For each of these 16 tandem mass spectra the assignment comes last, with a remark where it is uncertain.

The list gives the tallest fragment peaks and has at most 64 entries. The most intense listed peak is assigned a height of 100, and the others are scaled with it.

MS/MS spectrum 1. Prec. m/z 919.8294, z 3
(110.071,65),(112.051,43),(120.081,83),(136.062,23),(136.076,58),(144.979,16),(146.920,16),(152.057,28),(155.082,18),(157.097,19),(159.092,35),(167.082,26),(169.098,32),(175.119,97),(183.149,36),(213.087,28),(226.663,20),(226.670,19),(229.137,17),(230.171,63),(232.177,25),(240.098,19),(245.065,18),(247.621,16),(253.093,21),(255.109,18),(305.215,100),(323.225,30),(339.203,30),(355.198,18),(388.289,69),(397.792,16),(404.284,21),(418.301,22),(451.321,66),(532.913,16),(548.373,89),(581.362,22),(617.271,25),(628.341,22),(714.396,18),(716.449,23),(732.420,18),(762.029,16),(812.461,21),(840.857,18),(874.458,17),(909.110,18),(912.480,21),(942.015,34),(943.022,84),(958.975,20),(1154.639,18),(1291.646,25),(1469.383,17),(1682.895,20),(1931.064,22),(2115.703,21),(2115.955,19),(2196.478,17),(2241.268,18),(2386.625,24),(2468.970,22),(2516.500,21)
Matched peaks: none made
Candidate: none found

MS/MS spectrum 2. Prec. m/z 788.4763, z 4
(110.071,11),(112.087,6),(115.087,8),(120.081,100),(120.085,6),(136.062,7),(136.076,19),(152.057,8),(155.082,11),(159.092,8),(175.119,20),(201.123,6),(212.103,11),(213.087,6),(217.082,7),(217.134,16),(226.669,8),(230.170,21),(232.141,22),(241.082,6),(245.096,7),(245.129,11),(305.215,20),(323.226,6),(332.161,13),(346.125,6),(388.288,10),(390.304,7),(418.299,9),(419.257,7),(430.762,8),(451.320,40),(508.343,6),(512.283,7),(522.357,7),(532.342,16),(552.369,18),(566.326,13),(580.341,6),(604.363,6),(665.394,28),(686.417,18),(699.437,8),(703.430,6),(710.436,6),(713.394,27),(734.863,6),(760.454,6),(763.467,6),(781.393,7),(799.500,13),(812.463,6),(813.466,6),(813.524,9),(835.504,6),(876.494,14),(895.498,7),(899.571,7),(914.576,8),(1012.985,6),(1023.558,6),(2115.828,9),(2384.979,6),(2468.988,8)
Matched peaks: none made
Candidate: no confident match

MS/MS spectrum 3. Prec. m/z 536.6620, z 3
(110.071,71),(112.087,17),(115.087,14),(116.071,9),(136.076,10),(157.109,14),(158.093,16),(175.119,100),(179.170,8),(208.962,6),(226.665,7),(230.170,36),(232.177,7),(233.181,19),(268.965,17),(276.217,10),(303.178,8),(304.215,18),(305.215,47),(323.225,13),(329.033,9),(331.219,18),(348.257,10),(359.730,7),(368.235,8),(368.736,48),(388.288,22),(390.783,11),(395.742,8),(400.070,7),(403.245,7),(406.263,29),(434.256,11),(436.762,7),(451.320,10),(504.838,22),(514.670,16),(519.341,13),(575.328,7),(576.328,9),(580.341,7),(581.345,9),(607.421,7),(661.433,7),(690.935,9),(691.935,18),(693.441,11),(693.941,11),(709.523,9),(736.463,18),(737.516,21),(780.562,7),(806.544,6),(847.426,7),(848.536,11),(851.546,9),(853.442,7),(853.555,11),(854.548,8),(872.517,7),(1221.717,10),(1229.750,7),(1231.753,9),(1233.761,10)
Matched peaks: none made
Candidate: no confident match

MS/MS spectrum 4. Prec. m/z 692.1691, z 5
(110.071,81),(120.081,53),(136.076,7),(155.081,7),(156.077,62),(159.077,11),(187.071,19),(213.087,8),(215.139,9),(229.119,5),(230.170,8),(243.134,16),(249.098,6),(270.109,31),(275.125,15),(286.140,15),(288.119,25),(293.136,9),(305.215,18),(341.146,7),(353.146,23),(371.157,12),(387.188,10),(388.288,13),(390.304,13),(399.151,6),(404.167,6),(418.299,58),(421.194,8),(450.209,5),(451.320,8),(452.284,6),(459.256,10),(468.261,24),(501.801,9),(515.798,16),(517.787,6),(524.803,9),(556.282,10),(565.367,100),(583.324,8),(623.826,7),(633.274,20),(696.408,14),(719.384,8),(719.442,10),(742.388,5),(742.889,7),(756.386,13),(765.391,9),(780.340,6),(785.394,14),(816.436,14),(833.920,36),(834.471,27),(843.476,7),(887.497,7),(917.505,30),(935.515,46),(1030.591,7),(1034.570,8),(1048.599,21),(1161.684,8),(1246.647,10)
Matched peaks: none made
Candidate: no reliable match

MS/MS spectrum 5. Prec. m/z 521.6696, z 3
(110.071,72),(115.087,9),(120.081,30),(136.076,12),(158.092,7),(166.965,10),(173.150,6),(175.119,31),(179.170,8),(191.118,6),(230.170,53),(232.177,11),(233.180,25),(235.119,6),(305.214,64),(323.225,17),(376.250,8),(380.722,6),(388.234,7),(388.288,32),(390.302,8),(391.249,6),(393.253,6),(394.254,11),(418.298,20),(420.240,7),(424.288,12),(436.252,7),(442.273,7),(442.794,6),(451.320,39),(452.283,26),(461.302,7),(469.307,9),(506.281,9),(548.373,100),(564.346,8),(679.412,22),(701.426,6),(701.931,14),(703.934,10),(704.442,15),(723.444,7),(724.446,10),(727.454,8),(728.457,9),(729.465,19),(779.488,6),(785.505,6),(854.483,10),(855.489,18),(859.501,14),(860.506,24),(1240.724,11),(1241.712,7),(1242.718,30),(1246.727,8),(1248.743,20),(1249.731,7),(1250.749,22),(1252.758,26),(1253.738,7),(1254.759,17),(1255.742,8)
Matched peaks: none made
Candidate: none found

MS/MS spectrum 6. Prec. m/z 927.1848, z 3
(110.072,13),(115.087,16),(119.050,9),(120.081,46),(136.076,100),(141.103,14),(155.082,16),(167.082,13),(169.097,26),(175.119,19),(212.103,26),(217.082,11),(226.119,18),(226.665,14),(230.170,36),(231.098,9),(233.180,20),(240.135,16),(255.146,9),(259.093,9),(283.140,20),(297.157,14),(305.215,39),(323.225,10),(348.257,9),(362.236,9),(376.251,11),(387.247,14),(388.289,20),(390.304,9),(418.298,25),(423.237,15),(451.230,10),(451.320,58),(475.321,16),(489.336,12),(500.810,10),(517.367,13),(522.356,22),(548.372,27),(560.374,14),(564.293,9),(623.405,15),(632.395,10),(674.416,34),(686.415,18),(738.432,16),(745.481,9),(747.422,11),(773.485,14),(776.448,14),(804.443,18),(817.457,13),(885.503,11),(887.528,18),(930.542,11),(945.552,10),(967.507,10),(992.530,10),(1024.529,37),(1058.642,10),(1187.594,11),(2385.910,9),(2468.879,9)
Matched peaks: none made
Candidate: no peptide assigned

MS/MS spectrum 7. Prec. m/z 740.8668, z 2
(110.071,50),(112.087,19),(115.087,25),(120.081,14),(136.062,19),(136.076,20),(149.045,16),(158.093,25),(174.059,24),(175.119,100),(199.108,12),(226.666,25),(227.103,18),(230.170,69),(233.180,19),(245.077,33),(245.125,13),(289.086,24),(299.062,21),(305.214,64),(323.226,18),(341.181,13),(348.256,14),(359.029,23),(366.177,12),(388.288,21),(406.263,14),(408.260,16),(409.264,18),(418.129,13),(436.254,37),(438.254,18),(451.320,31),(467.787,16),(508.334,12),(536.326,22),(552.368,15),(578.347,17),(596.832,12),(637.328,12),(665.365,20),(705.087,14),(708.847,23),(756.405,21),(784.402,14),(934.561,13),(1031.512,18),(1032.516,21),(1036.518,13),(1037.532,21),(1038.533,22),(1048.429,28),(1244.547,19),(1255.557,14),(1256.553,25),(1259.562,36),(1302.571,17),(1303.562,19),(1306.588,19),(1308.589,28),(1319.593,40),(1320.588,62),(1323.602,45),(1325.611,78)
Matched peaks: 305.214 whole tag; 451.320 y1; 289.086 b2; 174.059 b1; 112.087 immonium R-NH3; 467.787 y5(2+); 552.368 y2; 418.129 b3; 934.561 y5; 596.832 y7(2+)
Candidate: [Acetyl]-MDEEPERTK[TMTpro] (prob. 0.75)

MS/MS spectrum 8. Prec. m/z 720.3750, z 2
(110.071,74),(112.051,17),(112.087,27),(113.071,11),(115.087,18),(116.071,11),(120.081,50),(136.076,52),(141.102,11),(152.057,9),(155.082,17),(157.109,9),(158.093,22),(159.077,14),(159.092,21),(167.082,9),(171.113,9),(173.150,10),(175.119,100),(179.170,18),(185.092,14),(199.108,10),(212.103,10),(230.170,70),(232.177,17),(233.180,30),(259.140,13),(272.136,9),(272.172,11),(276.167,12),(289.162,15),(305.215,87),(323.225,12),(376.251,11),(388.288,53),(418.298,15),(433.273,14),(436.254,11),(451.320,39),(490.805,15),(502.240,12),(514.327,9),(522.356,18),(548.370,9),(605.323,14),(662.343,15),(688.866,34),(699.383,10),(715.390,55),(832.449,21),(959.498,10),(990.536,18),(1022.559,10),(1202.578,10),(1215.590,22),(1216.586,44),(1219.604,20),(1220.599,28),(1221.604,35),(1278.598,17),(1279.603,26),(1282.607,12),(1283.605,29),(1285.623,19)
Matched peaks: 175.119 y1; 305.215 whole tag; 112.087 immonium R-NH3; 158.093 y1-NH3; 289.162 y2; 436.254 b1; 1022.559 b7; 157.109 y1-H2O; 272.136 y2-NH3
Candidate: [TMTpro]-MVSAEISENR (prob. 0.70)

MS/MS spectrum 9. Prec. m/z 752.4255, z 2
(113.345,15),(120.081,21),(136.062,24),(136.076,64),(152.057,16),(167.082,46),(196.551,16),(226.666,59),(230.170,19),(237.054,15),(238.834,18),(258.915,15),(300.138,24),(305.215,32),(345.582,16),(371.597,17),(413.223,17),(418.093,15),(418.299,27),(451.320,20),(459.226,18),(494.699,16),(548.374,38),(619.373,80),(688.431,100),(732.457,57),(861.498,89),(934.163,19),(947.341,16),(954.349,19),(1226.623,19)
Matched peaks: none made
Candidate: unidentified

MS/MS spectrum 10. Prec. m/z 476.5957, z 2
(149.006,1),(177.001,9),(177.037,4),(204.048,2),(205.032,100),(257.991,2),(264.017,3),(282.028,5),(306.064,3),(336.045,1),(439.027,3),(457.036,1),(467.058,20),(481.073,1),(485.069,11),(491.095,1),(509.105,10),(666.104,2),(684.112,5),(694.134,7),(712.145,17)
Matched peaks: none made
Candidate: not identified

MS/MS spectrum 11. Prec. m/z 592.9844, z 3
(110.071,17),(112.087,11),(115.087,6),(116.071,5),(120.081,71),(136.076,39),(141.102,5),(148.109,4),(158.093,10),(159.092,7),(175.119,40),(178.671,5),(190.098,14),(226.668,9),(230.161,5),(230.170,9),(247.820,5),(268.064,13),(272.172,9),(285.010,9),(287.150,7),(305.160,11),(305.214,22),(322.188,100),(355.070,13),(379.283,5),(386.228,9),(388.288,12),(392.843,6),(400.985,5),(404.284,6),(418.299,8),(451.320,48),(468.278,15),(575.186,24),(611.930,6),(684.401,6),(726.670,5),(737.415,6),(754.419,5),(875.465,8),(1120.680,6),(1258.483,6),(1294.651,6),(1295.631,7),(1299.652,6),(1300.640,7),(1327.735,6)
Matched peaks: 322.188 y2; 120.081 immonium F; 175.119 y1; 136.076 immonium Y; 305.214 whole tag; 468.278 b1; 112.087 immonium R-NH3; 305.160 y2-NH3; 158.093 y1-NH3; 386.228 b3(2+); 875.465 y7; 754.419 b3-NH3
Candidate: [TMTpro]-YFRMPELVDFR (prob. 0.80)

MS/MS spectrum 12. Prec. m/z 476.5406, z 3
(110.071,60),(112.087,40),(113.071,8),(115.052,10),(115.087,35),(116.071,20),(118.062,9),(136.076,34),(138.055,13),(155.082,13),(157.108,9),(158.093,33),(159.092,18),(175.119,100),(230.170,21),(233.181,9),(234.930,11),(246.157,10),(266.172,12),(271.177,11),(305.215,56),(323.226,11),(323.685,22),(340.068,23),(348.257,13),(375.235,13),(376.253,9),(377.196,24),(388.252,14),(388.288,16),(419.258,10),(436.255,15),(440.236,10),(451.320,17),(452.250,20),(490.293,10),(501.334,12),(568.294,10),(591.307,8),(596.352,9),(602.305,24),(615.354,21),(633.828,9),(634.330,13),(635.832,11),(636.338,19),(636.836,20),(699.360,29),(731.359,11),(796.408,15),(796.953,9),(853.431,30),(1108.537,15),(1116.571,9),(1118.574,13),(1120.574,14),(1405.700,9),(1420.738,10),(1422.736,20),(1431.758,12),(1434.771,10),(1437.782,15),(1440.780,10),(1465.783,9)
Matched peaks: none made
Candidate: none found

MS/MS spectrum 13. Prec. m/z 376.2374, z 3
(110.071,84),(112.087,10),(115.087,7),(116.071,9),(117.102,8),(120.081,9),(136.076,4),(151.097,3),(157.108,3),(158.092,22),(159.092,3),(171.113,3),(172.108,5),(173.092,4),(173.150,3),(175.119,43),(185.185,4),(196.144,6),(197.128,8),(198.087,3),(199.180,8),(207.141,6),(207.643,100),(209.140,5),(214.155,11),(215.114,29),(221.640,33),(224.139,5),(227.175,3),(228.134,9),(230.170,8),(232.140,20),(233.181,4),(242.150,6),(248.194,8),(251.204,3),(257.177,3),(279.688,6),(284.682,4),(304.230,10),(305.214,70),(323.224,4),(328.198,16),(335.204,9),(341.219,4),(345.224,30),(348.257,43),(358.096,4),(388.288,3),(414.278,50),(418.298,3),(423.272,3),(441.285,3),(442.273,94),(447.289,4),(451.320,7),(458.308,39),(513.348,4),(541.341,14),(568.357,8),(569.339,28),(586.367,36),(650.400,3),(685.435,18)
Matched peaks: 442.273 b1; 110.071 immonium H; 305.214 whole tag; 414.278 a1; 175.119 y1; 458.308 y4; 586.367 y5; 221.640 b1(2+); 345.224 y3; 215.114 y2-NH3; 569.339 y5-NH3; 158.092 y1-NH3; 232.140 y2; 685.435 y6; 328.198 y3-NH3; 541.341 b2; 214.155 internal QL-CO; 112.087 immonium R-NH3; 228.134 internal VQ; 335.204 b3(2+); 199.180 internal LL-CO; 242.150 internal QL; 513.348 a2; 341.219 internal VQL; 441.285 y4-NH3; 157.108 y1-H2O; 227.175 internal LL; 171.113 internal LG
Candidate: [TMTpro]-HVQLLGR (prob. 0.95)
Calculated monoisotopic mass: 1125.6943 Da | Matched intensity: 68% | Residues the ladder does not order: none

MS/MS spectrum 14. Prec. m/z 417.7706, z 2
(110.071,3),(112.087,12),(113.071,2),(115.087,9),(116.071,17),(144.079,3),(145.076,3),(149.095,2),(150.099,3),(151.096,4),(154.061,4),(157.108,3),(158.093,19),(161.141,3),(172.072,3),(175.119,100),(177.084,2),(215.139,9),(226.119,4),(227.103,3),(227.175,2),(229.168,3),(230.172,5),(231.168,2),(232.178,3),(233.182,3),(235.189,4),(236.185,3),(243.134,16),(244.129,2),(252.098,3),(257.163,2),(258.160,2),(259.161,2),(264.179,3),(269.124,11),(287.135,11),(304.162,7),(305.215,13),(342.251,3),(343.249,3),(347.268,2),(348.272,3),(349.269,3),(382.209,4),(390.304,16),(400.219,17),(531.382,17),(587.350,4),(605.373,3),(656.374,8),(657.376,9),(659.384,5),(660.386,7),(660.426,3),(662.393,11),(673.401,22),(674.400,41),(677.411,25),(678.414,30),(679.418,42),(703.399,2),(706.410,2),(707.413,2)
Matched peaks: none made
Candidate: unknown

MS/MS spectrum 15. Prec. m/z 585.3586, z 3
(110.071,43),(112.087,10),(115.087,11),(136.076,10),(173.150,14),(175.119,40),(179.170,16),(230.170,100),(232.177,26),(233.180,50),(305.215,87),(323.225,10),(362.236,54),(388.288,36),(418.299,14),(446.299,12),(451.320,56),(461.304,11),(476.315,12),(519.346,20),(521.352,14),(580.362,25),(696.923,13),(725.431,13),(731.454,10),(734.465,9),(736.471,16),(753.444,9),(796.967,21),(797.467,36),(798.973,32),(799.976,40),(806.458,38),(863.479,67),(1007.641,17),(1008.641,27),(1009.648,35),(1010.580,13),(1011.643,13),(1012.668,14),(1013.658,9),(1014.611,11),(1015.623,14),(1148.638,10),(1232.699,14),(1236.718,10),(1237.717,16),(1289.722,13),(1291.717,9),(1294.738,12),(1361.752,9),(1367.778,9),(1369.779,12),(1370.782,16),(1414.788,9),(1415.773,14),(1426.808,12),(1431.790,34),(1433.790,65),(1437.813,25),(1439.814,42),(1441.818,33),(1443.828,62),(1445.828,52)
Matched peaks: 305.215 whole tag; 863.479 y5; 451.320 y1; 362.236 b1; 806.458 y4; 580.362 y2; 696.923 y7(2+); 446.299 b3(2+)
Candidate: [TMTpro]-GPK[TMTpro]GPEEK[TMTpro] (prob. 0.75)

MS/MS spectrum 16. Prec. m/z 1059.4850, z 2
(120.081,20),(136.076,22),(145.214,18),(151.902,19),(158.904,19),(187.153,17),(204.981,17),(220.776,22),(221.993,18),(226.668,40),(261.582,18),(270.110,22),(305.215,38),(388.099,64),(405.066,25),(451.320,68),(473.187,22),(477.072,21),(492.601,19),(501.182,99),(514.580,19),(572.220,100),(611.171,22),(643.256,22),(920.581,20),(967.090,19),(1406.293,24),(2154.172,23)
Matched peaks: none made
Candidate: unassigned

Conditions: Biological source: Homo sapiens. Conditions of this sample: strain: LNCaP; material: nuclear lysate. Proteins were proteolysed with trypsin. Instrument: Orbitrap Exploris 480 (fragmentation by HCD).